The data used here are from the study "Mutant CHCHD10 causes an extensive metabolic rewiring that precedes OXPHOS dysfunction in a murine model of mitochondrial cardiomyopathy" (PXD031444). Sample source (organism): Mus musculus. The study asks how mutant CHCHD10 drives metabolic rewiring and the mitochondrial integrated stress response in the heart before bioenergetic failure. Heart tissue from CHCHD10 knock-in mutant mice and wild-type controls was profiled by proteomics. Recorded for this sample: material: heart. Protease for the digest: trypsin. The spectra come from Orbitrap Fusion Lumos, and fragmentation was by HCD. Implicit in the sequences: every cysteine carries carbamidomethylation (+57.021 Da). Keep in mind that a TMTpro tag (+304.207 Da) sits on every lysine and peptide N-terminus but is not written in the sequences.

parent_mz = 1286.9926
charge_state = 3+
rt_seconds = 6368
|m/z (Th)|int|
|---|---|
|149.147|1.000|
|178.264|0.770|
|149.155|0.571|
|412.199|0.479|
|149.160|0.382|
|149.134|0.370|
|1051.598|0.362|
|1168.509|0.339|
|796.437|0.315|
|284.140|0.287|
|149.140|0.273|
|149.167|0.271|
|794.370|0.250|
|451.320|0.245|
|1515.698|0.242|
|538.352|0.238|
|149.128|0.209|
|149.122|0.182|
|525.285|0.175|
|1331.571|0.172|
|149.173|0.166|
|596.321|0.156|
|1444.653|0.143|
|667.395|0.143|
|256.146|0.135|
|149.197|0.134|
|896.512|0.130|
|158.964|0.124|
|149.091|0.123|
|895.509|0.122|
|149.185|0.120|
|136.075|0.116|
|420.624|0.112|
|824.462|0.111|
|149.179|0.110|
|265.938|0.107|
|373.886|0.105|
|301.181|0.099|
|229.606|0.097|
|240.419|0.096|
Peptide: MNEDTGTDYLAPWQLAQVADGGGIGVVEESK
Match probability: 0.90
Modified residues: only the fixed ones | Elemental formula: C156[13C]14H266N38[15N]4O57S | Precursor error: +7.3 ppm | Matched intensity: 38% | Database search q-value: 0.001
Peak identities: 136.075 [imm Y]; 412.199 [internal-PWQ]; 451.320 [y1]; 525.285 [internal-PWQL]; 538.352 [y2]; 596.321 [internal-PWQLA]; 667.395 [y3]; 794.370 [b4]; 796.437 [y4]; 895.509 [y5]; 896.512 [y5 M+1]; 1051.598 [y7]; 1168.509 [b8]; 1331.571 [b9]; 1444.653 [b10]; 1515.698 [b11]